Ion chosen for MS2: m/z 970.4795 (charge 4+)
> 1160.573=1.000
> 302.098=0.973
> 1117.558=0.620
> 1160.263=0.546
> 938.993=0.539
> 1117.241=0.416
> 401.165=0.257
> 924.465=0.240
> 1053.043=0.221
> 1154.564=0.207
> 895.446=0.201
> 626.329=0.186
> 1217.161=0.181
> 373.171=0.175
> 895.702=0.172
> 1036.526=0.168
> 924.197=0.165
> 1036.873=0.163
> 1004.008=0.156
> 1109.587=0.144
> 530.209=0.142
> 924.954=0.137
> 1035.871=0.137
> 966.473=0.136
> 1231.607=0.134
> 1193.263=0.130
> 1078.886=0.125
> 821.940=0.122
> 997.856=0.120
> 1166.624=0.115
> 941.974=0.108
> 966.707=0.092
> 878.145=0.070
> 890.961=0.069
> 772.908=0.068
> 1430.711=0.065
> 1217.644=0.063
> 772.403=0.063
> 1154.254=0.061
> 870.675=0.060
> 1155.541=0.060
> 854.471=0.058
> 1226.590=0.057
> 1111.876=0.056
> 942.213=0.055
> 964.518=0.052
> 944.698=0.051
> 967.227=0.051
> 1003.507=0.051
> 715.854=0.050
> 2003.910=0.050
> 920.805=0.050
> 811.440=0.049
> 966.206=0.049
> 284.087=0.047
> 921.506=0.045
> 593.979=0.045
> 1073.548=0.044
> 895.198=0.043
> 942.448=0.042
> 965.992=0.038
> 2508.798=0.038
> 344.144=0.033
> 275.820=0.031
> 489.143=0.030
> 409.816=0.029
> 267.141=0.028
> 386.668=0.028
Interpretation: DADVEDEDTEEAKTLIVEPHVIPNRGPYPYNQPK
Conf.: 0.90
Mods: none | Molecular formula: C170H260N44O60 | Precursor error: +6.2 ppm | From protein: RNA helicase aquarius (AQR, O60306) | Neutral mass: 3877.889 Da | Order not fixed by the main ion series: D1-A2, D8-K13, T14-L15, P23-K34
Interpreted peaks: 284.087: b3-H2O+ | 302.098: b3+ | 344.144: internal-DVE | 373.171: a4+ | 401.165: b4+ | 489.143: internal-EDED | 530.209: b5+ | 593.979: y15+++ | 626.329: y16+++ | 715.854: y12++ | 772.403: y13++ | 772.908: y13++ 13C | 811.440: y21+++ | 821.940: y14++ | 895.198: y31++++ | 938.993: y16++ | 966.206: precursor-NH3++++ | 1003.507: y17++ | 1035.871: y27+++ | 1053.043: y18++ | 1078.886: y28+++ | 1109.587: y19++ | 1117.241: y29+++ | 1193.263: y31+++ | 1231.607: y32+++ | 1430.711: y12+

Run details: Source organism: Homo sapiens. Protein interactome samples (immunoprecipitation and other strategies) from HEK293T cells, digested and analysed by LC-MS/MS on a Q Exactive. Sample conditions: strain: HEK293T; material: cells. Enzyme used for proteolysis: trypsin. Fragmentation = HCD.